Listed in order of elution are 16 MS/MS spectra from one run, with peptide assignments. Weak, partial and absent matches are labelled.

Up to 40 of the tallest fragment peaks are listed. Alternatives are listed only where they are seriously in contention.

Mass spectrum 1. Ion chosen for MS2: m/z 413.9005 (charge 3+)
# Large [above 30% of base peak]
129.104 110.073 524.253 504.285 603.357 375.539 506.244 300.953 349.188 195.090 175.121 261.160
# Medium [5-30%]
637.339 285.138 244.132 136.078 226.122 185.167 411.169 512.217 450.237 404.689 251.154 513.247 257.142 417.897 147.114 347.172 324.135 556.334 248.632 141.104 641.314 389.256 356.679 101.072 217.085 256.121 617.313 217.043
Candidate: GHESLLVDKNK, probability 99%
Modified residues: none
From protein: DUF72 domain-containing protein (RAK27_11230, A0AAW9JUH2)
Fragment ions: 129.104 (y1-H2O), 110.073 (immonium H), 524.253 (b5), 504.285 (y4), 603.357 (y5), 506.244 (b5-H2O), 195.090 (b2), 261.160 (y2), 637.339 (b6), 244.132 (y2-NH3), 411.169 (b4), 147.114 (y1), 324.135 (b3), 389.256 (y3), 217.085 (int. ES)

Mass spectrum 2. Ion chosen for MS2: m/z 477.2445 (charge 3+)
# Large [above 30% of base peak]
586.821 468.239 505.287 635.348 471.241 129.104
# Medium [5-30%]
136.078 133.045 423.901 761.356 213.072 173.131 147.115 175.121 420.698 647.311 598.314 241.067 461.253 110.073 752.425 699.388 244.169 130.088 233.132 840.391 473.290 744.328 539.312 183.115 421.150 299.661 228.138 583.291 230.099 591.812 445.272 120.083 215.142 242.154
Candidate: C(cam)PYGPRPEAQVR, probability 99%
Modified residues: carbamidomethylation on C1
From protein: Glutamate racemase (racE, A0AAW9K1Q4)
Fragment ions: 586.821 (y10²⁺), 505.287 (y9²⁺), 635.348 (y11²⁺), 471.241 (parent-H2O³⁺), 136.078 (immonium Y), 133.045 (a1), 423.901 (y11³⁺), 175.121 (y1), 699.388 (y6), 473.290 (y4), 228.138 (int. QV), 230.099 (a2)

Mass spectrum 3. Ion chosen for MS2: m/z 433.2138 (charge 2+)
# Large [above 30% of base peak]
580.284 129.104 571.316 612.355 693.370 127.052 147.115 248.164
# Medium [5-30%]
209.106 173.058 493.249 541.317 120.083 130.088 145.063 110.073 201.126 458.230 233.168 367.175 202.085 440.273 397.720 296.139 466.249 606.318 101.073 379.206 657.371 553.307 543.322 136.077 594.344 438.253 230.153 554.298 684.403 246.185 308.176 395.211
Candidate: GDLSNMTK, probability 99%
Modified residues: none
Fragment ions: 580.284 (y5), 129.104 (y1-H2O), 693.370 (y6), 147.115 (y1), 248.164 (y2), 173.058 (b2), 493.249 (y4), 130.088 (y1-NH3), 145.063 (a2), 379.206 (y3), 230.153 (y2-H2O)
Probably mixed in: KAEELIATGHVK (3+), giving 246.185 (y2), 458.230 (b4), 541.317 (y5), 571.316 (b5), 612.355 (y6), 684.403 (b6)

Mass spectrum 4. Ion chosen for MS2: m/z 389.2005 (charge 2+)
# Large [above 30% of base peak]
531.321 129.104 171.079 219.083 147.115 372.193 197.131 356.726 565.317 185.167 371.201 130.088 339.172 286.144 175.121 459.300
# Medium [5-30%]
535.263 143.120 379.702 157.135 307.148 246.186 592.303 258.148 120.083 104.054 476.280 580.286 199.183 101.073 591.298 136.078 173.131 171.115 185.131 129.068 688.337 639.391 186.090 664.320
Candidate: DMGEVVK, probability 95%
Modified residues: none
From protein: UPF0210 protein RAK27_07590 (RAK27_07590, A0AAW9K5K6)
Fragment ions: 531.321 (y5), 219.083 (a2), 147.115 (y1), 130.088 (y1-NH3), 246.186 (y2), 104.054 (immonium M)

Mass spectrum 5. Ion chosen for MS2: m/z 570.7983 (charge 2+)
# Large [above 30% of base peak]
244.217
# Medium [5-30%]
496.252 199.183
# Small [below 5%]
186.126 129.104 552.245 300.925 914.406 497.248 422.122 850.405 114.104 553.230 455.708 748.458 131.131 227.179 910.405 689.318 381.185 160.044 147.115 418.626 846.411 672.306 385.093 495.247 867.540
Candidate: LLGNAYQSM(ox)K, probability 90%
Modified residues: oxidation on M9
From protein: MurR/RpiR family transcriptional regulator (RAK27_02160, A0AAW9K2C0)
Fragment ions: 199.183 (a2), 129.104 (y1-H2O), 914.406 (y8), 227.179 (b2), 381.185 (y3), 147.115 (y1), 672.306 (y5)

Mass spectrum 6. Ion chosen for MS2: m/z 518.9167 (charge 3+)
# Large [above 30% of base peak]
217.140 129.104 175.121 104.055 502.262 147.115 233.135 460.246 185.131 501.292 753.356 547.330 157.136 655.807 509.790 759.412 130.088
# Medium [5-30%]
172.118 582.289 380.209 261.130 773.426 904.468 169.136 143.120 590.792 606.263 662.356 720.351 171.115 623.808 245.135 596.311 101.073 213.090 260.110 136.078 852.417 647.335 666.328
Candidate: MLM(ox)MQMGQKPSEK, probability 90%; or MLMM(ox)QMGQKPSEK, probability 10%
The doubt is over which residue is modified.
Modified residues: oxidation on M3
Fragment ions under the best match: 217.140 (a2), 129.104 (y1-H2O), 104.055 (immonium M), 147.115 (y1), 460.246 (y4), 655.807 (y11²⁺), 130.088 (y1-NH3), 582.289 (y10²⁺), 773.426 (y7), 904.468 (y8), 623.808 (y11-CH4SO²⁺), 245.135 (b2), 101.073 (immonium Q)

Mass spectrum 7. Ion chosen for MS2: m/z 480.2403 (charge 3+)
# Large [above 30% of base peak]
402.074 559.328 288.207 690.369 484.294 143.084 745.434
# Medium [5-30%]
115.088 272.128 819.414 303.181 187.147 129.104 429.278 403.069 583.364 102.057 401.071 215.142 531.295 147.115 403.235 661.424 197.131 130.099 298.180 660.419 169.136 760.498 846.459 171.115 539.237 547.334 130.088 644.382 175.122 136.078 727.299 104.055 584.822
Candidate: DRVIVEGMNM(ox)MK, probability 45%; or DRVIVEGMNMM(ox)K, probability 40%; or another sequence or form, probability 15%
The doubt is over which residue is modified.
From protein: Large ribosomal subunit protein uL24 (rplX, A0AAW9K5I3)
Fragment ions under the best match: 484.294 (b4), 129.104 (y1-H2O), 583.364 (b5), 102.057 (immonium E), 147.115 (y1), 539.237 (y4), 130.088 (y1-NH3), 727.299 (y6), 104.055 (immonium M)
Probably mixed in: LTTIIDQR (2+), giving 175.122 (y1), 215.142 (b2), 303.181 (y2), 429.278 (b4), 531.295 (y4), 644.382 (y5), 745.434 (y6)

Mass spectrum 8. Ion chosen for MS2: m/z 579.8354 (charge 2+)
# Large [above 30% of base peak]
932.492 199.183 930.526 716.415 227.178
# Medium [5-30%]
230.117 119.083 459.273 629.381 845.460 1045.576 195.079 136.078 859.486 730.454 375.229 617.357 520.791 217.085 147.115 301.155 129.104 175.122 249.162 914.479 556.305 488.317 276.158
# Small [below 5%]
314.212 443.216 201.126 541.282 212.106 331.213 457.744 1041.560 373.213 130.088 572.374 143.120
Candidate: ILSESGIGAGVR, probability 99%
Modified residues: none
Fragment ions: 932.492 (y10), 199.183 (a2), 716.415 (y8), 227.178 (b2), 459.273 (y5), 629.381 (y7), 845.460 (y9), 1045.576 (y11), 217.085 (int. SE), 175.122 (y1), 914.479 (y10-H2O), 314.212 (b3), 201.126 (int. LS), 331.213 (y3), 457.744 (y10-H2O²⁺)
Probably mixed in: TQAEIEIVEK (2+), giving 147.115 (y1), 230.117 (b2), 276.158 (y2), 301.155 (b3), 375.229 (y3), 488.317 (y4), 617.357 (y5), 859.486 (y7), 930.526 (y8)

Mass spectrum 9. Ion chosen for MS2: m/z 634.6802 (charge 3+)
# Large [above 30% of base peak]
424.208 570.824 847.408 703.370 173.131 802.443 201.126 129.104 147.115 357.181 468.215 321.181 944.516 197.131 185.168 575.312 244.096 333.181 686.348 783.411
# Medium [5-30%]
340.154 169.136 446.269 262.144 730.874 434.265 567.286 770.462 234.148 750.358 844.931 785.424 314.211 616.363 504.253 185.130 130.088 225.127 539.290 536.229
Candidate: SINDKVLIATPGGNM(ox)EVK, probability 60%; or another sequence or form, probability 40%
Fragment ions: 424.208 (y8²⁺), 847.408 (y8), 173.131 (a2), 201.126 (b2), 129.104 (y1-H2O), 147.115 (y1), 783.411 (y8-CH4SO), 750.358 (y7), 785.424 (y15-H2O²⁺), 504.253 (y4-H2O), 130.088 (y1-NH3)

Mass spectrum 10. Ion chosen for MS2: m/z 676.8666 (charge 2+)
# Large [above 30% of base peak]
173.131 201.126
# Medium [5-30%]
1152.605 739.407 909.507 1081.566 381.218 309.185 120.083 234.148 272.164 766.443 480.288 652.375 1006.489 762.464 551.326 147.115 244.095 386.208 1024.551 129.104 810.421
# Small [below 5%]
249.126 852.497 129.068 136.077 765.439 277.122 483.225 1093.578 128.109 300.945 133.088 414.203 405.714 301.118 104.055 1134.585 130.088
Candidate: SIAGDGLSTAVFSK, probability 99%
Modified residues: none
From protein: FAD:protein FMN transferase (RAK27_12655, A0AAW9K188)
Fragment ions: 173.131 (a2), 201.126 (b2), 1152.605 (y12), 739.407 (y7), 1081.566 (y11), 381.218 (y3), 120.083 (immonium F), 234.148 (y2), 272.164 (b3), 480.288 (y4), 652.375 (y6), 551.326 (y5), 147.115 (y1), 244.095 (int. AGD), 1024.551 (y10), 129.104 (y1-H2O), 852.497 (y8), 129.068 (int. AG), 483.225 (b6-H2O), 301.118 (int. AGDG), 1134.585 (y12-H2O), 130.088 (y1-NH3)

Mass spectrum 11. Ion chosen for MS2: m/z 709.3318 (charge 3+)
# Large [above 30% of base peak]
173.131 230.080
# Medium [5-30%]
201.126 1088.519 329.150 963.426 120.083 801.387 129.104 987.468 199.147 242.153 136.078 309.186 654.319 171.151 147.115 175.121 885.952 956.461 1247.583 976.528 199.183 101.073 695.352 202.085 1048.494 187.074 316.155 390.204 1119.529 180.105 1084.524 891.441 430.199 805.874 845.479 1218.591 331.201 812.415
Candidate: TVDAESEFYQNFSSDMKK, probability 90%
Modified residues: none
From protein: YkyA family protein (RAK27_01045, A0AAW9JNS2)
Fragment ions: 173.131 (a2), 201.126 (b2), 963.426 (y16²⁺), 120.083 (immonium F), 129.104 (y1-H2O), 136.078 (immonium Y), 147.115 (y1), 956.461 (y8), 1247.583 (y10), 101.073 (immonium Q), 695.352 (y6), 187.074 (int. DA), 316.155 (b3), 1084.524 (y9), 805.874 (y13²⁺)

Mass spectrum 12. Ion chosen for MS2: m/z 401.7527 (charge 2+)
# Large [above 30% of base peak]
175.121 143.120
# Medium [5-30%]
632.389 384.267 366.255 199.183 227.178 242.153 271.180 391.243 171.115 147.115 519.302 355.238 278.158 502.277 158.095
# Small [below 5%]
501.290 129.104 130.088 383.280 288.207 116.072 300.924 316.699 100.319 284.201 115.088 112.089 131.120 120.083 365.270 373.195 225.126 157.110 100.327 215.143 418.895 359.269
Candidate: GLLQLMK, probability 99%
Modified residues: none
From protein: 6-phospho-beta-glucosidase (RAK27_07060, A0AAW9JP56)
Fragment ions: 143.120 (a2), 632.389 (y5), 391.243 (y3), 171.115 (b2), 147.115 (y1), 519.302 (y4), 355.238 (int. LLQ), 278.158 (y2), 502.277 (y4-NH3), 501.290 (y4-H2O), 129.104 (y1-H2O), 130.088 (y1-NH3), 316.699 (y5²⁺), 284.201 (b3), 373.195 (int. QLM)

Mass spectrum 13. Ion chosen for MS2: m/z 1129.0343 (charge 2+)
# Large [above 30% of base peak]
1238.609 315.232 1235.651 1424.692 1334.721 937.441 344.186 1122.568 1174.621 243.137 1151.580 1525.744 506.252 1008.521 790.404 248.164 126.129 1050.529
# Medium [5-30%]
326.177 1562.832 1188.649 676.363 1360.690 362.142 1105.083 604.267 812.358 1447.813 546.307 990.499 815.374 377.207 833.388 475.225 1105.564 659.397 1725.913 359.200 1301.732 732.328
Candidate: IETMEQTWSTIM(ox)NGLEETK, probability 99%
Modified residues: oxidation on M12
From protein: Toxic anion resistance protein (RAK27_13155, A0AAW9JS43)
Fragment ions: 1238.609 (y11), 1424.692 (y12), 937.441 (y8), 344.186 (b3), 243.137 (b2), 1151.580 (y10), 1525.744 (y13), 506.252 (y4), 790.404 (y7), 248.164 (y2), 1050.529 (y9), 326.177 (b3-H2O), 676.363 (y6), 1360.690 (y12-CH4SO), 362.142 (int. ETM), 604.267 (b5), 815.374 (b7-H2O), 377.207 (y3), 833.388 (b7), 475.225 (b4), 359.200 (y3-H2O), 732.328 (b6)

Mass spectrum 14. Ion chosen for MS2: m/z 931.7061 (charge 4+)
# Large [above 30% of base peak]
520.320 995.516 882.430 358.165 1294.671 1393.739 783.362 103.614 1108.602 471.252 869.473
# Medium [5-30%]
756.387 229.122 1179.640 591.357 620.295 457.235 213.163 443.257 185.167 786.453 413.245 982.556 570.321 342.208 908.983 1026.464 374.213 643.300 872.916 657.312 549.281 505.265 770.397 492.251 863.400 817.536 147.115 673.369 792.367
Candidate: VLMSAVANAEHNYDLDVENLVISEAYANEGPTM(ox)K, probability 60%; or another sequence or form, probability 40%
Fragment ions: 213.163 (b2), 185.167 (a2), 1026.464 (y9), 549.281 (y5), 492.251 (y4), 863.400 (y8), 147.115 (y1), 792.367 (y7)

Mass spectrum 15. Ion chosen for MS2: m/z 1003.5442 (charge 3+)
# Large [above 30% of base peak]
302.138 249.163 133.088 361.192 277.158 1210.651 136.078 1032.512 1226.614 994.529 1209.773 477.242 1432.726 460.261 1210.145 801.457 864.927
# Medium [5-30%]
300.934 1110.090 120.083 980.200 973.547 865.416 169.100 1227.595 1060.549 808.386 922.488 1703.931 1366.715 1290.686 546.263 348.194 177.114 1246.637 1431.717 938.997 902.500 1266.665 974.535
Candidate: YLAEISLVDQPFVKDPDQTVGQFLASK, probability 90%
Modified residues: none
From protein: Elongation factor Ts (tsf, A0AAW9JZS4)
Fragment ions: 249.163 (a2), 277.158 (b2), 1210.651 (y22²⁺ 13C), 136.078 (immonium Y), 994.529 (y18-NH3²⁺), 477.242 (b4), 460.261 (int. QFLA), 1210.145 (y22²⁺), 1110.090 (y20²⁺), 120.083 (immonium F), 1060.549 (y19²⁺), 1366.715 (y25²⁺), 1290.686 (y12), 348.194 (b3), 1431.717 (b26²⁺), 938.997 (y17²⁺), 1266.665 (y23²⁺)

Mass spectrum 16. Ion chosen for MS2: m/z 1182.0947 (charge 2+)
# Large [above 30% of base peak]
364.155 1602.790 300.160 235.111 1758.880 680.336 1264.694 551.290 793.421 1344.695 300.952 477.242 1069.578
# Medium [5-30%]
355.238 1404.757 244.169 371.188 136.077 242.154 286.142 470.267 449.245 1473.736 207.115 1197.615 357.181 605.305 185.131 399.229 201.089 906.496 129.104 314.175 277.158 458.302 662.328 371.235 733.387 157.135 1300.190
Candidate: YAELQGVEEFQYLIEYGSPK, probability 99%
Modified residues: none
From protein: Universal stress protein (RAK27_07075, A0AAW9JS30)
Fragment ions: 364.155 (b3), 1602.790 (y13), 235.111 (b2), 1758.880 (y15), 680.336 (y6), 551.290 (y5), 793.421 (y7), 1344.695 (y11), 477.242 (b4), 1069.578 (y9), 244.169 (y2), 136.077 (immonium Y), 242.154 (int. LQ), 286.142 (int. GVE), 449.245 (a4), 1473.736 (y12), 207.115 (a2), 1197.615 (y10), 605.305 (b5), 201.089 (int. AE), 906.496 (y8), 129.104 (y1-H2O), 314.175 (y3-NH3), 277.158 (int. YL), 662.328 (b6)

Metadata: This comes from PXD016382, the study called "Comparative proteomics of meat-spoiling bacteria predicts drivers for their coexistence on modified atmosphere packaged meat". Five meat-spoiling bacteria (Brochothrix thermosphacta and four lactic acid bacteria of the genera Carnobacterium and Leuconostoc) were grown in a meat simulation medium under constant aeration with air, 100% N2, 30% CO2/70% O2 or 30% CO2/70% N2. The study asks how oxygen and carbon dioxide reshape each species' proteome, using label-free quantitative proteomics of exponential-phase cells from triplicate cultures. Experimental condition: material: bacterial cells; medium: meat simulation medium; time: exponential growth phase. Protein digestion was performed with trypsin. Data were collected with HCD fragmentation on Q Exactive HF-X.